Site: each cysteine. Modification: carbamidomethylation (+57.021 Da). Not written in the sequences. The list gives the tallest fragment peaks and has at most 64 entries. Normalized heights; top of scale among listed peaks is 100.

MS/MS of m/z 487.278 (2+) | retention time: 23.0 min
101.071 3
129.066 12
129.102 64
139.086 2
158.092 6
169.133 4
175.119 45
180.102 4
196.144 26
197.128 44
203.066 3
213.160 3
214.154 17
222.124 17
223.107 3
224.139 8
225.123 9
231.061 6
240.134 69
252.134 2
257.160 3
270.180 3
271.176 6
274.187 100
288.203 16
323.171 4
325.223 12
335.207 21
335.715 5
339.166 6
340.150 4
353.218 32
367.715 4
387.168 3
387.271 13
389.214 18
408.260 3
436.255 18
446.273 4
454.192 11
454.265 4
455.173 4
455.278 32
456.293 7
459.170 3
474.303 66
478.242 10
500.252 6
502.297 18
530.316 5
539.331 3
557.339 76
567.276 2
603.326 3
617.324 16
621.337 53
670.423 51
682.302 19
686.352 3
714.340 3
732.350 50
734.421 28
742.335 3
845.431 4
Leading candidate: (pyro)-QKIM(ox)SVIR (very high, 99%)
Mods: cyclisation to pyroglutamate on the N-terminus and oxidation on M4 | Chemical formula: C42H76N12O12S | Theoretical neutral mass: 972.5426 Da | Matched intensity: 54% | Cleavages seen: 6 of 7 | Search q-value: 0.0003 | Taxon: Homo sapiens | Order not fixed by the main ion series: Q1-K2
Peak labels: 101.071: imm Q, 158.092: y1-NH3, 175.119: y1, 222.124: b2-H2O, 223.107: b2-NH3, 240.134: b2, 271.176: y2-NH3, 288.203: y2, 325.223: a3, 335.207: b3-H2O, 335.715: y6-CH4SO++, 353.218: b3, 367.715: y6++, 387.271: y3, 436.255: b4-CH4SO, 455.278: prec-CH4SO++, 456.293: y4-H2O, 474.303: y4, 500.252: b4, 557.339: y5-CH4SO, 603.326: y5-H2O, 621.337: y5, 670.423: y6-CH4SO, 686.352: b6, 734.421: y6

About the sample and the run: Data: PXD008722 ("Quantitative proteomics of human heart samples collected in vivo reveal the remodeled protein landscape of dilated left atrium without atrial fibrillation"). Species of origin: Homo sapiens. The sample: material: right atrium biopsy; clinical group: mitral valve regurgitation; fraction: 8. Proteins were digested with trypsin. Fragmentation: HCD; instrument: Q Exactive.